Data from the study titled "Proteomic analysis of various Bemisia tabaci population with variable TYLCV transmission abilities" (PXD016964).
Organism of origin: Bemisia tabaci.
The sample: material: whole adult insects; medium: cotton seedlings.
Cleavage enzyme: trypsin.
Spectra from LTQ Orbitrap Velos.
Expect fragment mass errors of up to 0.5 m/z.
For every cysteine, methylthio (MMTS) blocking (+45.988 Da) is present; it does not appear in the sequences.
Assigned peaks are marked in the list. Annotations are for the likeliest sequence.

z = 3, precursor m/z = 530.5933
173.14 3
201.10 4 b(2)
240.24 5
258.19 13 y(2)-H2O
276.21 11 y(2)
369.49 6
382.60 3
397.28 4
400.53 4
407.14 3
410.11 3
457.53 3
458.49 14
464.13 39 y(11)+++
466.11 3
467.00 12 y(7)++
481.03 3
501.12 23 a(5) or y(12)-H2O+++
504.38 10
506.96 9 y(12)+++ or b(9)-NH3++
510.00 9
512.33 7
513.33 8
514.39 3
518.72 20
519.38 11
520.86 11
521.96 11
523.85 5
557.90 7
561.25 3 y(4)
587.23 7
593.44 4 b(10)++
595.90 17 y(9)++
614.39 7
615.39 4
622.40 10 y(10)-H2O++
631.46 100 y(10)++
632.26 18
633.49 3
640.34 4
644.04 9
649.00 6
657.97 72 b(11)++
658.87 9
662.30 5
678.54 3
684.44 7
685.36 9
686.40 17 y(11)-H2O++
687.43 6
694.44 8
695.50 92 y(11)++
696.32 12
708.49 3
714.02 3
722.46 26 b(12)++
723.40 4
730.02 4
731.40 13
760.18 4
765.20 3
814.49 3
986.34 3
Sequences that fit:
  AEKAEENWAREEK: 0.90
Molecular formula: C67H104N20O25
Explained intensity: 59%
Backbone bonds with an ion: 8 of 12
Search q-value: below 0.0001
Precursor neutral mass: 1588.758 Da